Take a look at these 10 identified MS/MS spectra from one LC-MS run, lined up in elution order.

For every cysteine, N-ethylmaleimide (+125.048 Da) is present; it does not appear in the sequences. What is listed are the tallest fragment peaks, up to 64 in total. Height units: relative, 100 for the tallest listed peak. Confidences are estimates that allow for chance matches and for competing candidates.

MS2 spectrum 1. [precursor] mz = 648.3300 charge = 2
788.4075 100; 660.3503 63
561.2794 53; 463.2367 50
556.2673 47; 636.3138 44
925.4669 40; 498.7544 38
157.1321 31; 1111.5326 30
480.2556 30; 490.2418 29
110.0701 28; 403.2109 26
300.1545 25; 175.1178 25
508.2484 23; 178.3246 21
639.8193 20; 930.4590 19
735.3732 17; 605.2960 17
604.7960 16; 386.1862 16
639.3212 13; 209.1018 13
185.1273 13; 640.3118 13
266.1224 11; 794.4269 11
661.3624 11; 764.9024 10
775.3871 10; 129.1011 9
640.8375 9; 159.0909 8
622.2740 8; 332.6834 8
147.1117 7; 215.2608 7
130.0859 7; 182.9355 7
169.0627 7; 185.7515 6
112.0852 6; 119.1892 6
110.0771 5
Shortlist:
1) AIDAHQVASPMR | secure, 99%
Modifications: none; Cleavages seen: 9 of 11
Peaks accounted for: {"y1+": 175.1178, "y3+": 403.2109, "y4+": 490.2418, "y5+": 561.2794, "y6+": 660.3503, "y7+": 788.4075, "y8+": 925.4669, "y8++": 463.2367, "y9++": 498.7544, "y10+": 1111.5326, "y10++": 556.2673, "b2+": 185.1273, "b3+": 300.1545, "b5+": 508.2484, "b6+": 636.3138, "b7+": 735.3732, "y3-NH3+": 386.1862, "a2+": 157.1321, "a5+": 480.2556, "precursor-H2O++": 639.3212, "precursor-NH3++": 639.8193, "AH internal": 209.1018, "HQ internal": 266.1224, "imm H": 110.0701, "imm R-NH3": 112.0852}

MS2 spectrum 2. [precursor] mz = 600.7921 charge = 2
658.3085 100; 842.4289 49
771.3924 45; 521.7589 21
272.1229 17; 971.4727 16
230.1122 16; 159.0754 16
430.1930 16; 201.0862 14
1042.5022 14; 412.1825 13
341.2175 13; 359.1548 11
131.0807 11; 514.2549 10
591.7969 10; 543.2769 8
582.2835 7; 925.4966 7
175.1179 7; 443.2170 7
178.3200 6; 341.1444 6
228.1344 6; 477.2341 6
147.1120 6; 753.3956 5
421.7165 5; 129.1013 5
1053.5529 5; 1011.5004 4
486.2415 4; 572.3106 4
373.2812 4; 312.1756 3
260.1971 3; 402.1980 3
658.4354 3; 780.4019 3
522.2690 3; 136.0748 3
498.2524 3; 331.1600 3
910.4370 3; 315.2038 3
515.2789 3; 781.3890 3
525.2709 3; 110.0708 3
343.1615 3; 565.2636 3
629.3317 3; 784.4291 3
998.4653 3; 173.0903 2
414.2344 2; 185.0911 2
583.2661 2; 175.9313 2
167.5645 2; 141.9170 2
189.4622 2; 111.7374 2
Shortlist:
1) SAAEALGSAMHR | secure, 99%
Modifications: none; Cleavages seen: 9 of 11
Peaks accounted for: {"y1+": 175.1179, "y2+": 312.1756, "y3+": 443.2170, "y4+": 514.2549, "y6+": 658.3085, "y7+": 771.3924, "y8+": 842.4289, "y8++": 421.7165, "y9+": 971.4727, "y9++": 486.2415, "y10+": 1042.5022, "y10++": 521.7589, "b2+": 159.0754, "b3+": 230.1122, "b4+": 359.1548, "b5+": 430.1930, "b6+": 543.2769, "y9-H2O++": 477.2341, "b4-H2O+": 341.1444, "b5-H2O+": 412.1825, "b6-H2O+": 525.2709, "b7-H2O+": 582.2835, "a2+": 131.0807, "a4+": 331.1600, "a5+": 402.1980, "a6+": 515.2789, "AE-CO internal": 173.0903, "AE internal": 201.0862, "AAE internal": 272.1229, "AAEA internal": 343.1615, "imm H": 110.0708}

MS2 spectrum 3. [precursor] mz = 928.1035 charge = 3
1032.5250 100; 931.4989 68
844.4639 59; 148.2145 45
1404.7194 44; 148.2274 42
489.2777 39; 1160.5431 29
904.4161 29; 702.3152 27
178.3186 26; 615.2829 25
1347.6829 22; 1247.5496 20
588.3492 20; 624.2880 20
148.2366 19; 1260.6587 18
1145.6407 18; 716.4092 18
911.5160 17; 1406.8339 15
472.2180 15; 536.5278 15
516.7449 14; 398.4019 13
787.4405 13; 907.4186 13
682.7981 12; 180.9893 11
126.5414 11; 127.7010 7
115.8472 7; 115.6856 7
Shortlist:
1) RQNSTDTTGAQSMGSDLTSGAQVSGGLR | secure, 99%
Modifications: none; Cleavages seen: 16 of 27
Peaks accounted for: {"y5+": 489.2777, "y6+": 588.3492, "y7+": 716.4092, "y8+": 787.4405, "y9+": 844.4639, "y10+": 931.4989, "y11+": 1032.5250, "y12+": 1145.6407, "y13+": 1260.6587, "y14+": 1347.6829, "y15+": 1404.7194, "b6+": 702.3152, "b8+": 904.4161, "b10++": 516.7449, "b11+": 1160.5431, "b12+": 1247.5496, "b12++": 624.2880, "b9-H2O++": 472.2180, "b12-H2O++": 615.2829}

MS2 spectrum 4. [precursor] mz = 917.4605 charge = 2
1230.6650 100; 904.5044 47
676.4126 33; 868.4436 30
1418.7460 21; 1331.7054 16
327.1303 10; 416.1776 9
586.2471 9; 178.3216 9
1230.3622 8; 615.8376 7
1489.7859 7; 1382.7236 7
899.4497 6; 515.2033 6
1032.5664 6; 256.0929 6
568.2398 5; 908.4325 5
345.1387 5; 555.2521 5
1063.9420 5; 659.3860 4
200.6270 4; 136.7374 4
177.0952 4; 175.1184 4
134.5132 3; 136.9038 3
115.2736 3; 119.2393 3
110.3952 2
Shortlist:
1) DASAASTPTQPMPPPPLR | probable, 90%
Modifications: none; Cleavages seen: 8 of 17
Peaks accounted for: {"y1+": 175.1184, "y6+": 676.4126, "y8+": 904.5044, "y9+": 1032.5664, "y11+": 1230.6650, "y11++": 615.8376, "y12+": 1331.7054, "y13+": 1418.7460, "y14+": 1489.7859, "b4+": 345.1387, "b5+": 416.1776, "y6-NH3+": 659.3860, "b3-H2O+": 256.0929, "b4-H2O+": 327.1303, "b7-H2O+": 586.2471}

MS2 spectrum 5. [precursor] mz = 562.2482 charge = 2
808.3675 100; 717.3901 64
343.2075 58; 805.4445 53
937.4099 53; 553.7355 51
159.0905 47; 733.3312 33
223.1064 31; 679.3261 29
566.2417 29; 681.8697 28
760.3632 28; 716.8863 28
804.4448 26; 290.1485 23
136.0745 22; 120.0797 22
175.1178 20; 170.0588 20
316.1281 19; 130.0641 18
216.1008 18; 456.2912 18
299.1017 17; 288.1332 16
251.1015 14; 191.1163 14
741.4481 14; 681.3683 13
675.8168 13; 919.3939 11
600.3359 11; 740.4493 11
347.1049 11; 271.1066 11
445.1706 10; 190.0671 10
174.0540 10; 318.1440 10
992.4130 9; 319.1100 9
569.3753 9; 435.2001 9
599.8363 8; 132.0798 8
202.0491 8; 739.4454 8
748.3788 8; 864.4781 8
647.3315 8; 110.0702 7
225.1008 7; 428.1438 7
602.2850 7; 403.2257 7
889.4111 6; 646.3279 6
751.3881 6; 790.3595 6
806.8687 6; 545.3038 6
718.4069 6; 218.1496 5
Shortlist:
1) WEELMMER | secure, 99%
Modifications: none; Cleavages seen: 6 of 7
Peaks accounted for: {"y1+": 175.1178, "y3+": 435.2001, "y4+": 566.2417, "y5+": 679.3261, "y6+": 808.3675, "y7+": 937.4099, "b2+": 316.1281, "b3+": 445.1706, "y6-H2O+": 790.3595, "y7-H2O+": 919.3939, "a2+": 288.1332, "precursor-NH3++": 553.7355, "imm W": 159.0905}

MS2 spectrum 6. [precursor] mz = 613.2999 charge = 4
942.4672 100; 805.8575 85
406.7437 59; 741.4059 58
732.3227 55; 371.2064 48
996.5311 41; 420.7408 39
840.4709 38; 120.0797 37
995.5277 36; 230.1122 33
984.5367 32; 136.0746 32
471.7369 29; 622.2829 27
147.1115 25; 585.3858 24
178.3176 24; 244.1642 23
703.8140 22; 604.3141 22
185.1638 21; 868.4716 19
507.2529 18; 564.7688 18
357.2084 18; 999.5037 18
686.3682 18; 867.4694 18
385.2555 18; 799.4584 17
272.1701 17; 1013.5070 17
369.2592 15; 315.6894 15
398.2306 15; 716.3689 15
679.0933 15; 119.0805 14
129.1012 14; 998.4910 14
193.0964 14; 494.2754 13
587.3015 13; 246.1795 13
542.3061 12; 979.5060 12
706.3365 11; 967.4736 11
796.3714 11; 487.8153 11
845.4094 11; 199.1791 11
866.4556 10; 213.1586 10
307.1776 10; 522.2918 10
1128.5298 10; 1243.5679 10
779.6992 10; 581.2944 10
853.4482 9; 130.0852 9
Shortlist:
1) LVRPM[+15.9949]QVFGYDDAPEGHFEVK | secure, 99%
Modifications: oxidation on M5; Cleavages seen: 17 of 20
Peaks accounted for: {"y1+": 147.1115, "y2+": 246.1795, "y4+": 522.2918, "y6+": 716.3689, "y7+": 845.4094, "y8+": 942.4672, "y8++": 471.7369, "y9+": 1013.5070, "y9++": 507.2529, "y10+": 1128.5298, "y10++": 564.7688, "y11+": 1243.5679, "y11++": 622.2829, "y12++": 703.8140, "y13++": 732.3227, "y14++": 805.8575, "y20+++": 779.6992, "b2+": 213.1586, "b3+": 369.2592, "b5++": 307.1776, "b6+": 741.4059, "b6++": 371.2064, "b7+": 840.4709, "b7++": 420.7408, "b8++": 494.2754, "b10++": 604.3141, "y1-H2O+": 129.1012, "y1-NH3+": 130.0852, "y3-H2O+": 357.2084, "a2+": 185.1638, "imm F": 120.0797, "imm Y": 136.0746}
Probable second peptide in the scan: AAVGQLVDIDPK (2+, m/z 613.34): y2+ 244.1642, y5+ 587.3015, y6+ 686.3682, y7+ 799.4584, y9+ 984.5367

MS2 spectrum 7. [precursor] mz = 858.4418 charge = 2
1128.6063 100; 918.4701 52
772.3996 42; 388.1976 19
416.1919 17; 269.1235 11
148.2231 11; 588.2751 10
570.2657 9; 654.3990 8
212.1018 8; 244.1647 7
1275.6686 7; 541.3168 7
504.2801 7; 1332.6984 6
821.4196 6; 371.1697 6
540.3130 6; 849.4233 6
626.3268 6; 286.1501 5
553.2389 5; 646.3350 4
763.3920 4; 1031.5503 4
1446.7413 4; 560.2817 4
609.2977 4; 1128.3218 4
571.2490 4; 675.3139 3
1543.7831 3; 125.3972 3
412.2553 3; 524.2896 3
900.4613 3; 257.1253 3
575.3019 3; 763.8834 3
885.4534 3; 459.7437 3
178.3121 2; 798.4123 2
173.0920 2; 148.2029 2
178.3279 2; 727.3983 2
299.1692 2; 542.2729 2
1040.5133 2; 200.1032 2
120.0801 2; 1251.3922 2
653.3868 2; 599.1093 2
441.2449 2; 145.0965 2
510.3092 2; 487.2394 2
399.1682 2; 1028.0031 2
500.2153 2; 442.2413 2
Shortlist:
1) TAPNGFPLPPGYPYPK | secure, 99%
Modifications: none; Cleavages seen: 10 of 15
Peaks accounted for: {"y2+": 244.1647, "y4+": 504.2801, "y7+": 821.4196, "y8+": 918.4701, "y8++": 459.7437, "y9+": 1031.5503, "y10+": 1128.6063, "y11+": 1275.6686, "y12+": 1332.6984, "y13+": 1446.7413, "y14+": 1543.7831, "y14++": 772.3996, "b2+": 173.0920, "b6+": 588.2751, "b8+": 798.4123, "y14-NH3++": 763.8834, "b6-H2O+": 570.2657, "b6-NH3+": 571.2490, "a2+": 145.0965, "a6+": 560.2817, "PN internal": 212.1018, "PNG internal": 269.1235, "PNGF internal": 416.1919, "PNGFPL internal": 626.3268, "PPGYPY internal": 675.3139, "imm F": 120.0801}

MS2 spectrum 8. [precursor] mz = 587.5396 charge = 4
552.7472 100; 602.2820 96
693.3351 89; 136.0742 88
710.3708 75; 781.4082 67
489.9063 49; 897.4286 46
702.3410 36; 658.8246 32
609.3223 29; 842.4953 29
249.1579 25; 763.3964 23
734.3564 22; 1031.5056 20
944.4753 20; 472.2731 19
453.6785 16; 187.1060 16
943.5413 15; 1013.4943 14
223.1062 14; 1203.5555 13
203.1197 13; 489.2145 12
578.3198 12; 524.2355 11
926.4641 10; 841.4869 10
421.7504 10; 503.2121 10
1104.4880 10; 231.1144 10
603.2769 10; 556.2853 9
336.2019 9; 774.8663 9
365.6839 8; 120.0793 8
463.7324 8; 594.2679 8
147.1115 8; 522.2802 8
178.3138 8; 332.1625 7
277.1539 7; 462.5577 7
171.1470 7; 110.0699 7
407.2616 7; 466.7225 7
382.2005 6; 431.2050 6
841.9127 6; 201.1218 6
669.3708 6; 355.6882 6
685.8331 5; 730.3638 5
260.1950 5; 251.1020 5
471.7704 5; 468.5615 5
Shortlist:
1) VVHADAHMADGVLSYATSDFLK | secure, 99%
Modifications: none; Cleavages seen: 15 of 21
Peaks accounted for: {"y1+": 147.1115, "y2+": 260.1950, "y3+": 407.2616, "y5+": 609.3223, "y6+": 710.3708, "y6++": 355.6882, "y7+": 781.4082, "y8+": 944.4753, "y9+": 1031.5056, "b3+": 336.2019, "b7+": 730.3638, "b7++": 365.6839, "b8++": 431.2050, "b9++": 466.7225, "b10++": 524.2355, "b11+": 1104.4880, "b11++": 552.7472, "b12+": 1203.5555, "b12++": 602.2820, "b13++": 658.8246, "b14++": 702.3410, "b14+++": 468.5615, "b21+++": 734.3564, "y6-NH3+": 693.3351, "y7-H2O+": 763.3964, "y7-H2O++": 382.2005, "y8-H2O+": 926.4641, "y8-H2O++": 463.7324, "y9-H2O+": 1013.4943, "b15-H2O++": 774.8663, "a2+": 171.1470, "LS internal": 201.1218, "SY-CO internal": 223.1062, "SY internal": 251.1020, "imm H": 110.0699, "imm F": 120.0793, "imm Y": 136.0742}

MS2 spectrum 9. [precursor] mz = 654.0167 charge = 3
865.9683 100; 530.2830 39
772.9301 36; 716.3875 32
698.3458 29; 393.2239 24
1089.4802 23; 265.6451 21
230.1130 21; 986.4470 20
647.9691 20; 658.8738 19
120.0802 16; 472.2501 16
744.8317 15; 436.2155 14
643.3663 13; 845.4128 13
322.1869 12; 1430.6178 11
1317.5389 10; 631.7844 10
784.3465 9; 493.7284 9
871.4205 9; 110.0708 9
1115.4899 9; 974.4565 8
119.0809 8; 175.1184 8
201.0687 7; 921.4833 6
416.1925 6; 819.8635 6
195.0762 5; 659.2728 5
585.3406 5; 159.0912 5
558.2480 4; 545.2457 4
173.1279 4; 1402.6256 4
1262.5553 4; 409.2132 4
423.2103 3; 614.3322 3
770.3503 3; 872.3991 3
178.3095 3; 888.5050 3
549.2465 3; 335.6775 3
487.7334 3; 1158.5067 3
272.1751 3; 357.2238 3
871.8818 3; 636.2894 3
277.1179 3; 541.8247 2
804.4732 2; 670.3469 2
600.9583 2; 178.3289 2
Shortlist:
1) TQWLDFSTLGNRPLVGR | probable, 90%
Modifications: none; Cleavages seen: 7 of 16
Peaks accounted for: {"y1+": 175.1184, "y10++": 541.8247, "y11++": 585.3406, "y12++": 658.8738, "y13++": 716.3875, "y14++": 772.9301, "y15++": 865.9683, "b2+": 230.1130, "b3+": 416.1925, "y16-NH3++": 921.4833, "imm F": 120.0802, "imm W": 159.0912}

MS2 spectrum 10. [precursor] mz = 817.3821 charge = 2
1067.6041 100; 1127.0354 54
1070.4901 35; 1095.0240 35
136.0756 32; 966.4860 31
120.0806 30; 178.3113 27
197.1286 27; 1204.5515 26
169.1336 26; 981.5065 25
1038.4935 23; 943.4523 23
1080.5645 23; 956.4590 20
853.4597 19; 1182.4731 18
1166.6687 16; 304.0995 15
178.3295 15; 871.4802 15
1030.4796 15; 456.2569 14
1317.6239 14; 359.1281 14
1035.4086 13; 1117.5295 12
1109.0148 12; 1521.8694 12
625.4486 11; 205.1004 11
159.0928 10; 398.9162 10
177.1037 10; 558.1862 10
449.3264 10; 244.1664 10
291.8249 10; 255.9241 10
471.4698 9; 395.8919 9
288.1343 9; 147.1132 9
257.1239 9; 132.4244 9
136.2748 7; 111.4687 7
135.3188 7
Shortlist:
1) MGDSYVQMDLLFSK | probable, 90%
Modifications: none; Cleavages seen: 5 of 13
Peaks accounted for: {"y1+": 147.1132, "y7+": 853.4597, "y8+": 981.5065, "y9+": 1080.5645, "b3+": 304.0995, "imm F": 120.0806, "imm Y": 136.0756}

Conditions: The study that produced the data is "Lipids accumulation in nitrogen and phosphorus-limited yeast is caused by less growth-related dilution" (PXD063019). Organisms in this study: Yarrowia lipolytica and Rhodotorula toruloides. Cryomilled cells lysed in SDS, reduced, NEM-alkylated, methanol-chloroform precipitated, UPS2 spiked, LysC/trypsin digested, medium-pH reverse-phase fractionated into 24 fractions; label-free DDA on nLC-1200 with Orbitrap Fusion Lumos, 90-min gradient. Conditions of this sample: strain: IFO0880; material: cells; method: label-free data-dependent acquisition, Orbitrap Fusion Lumos. Proteolysis was carried out with trypsin. The fragmentation method was HCD.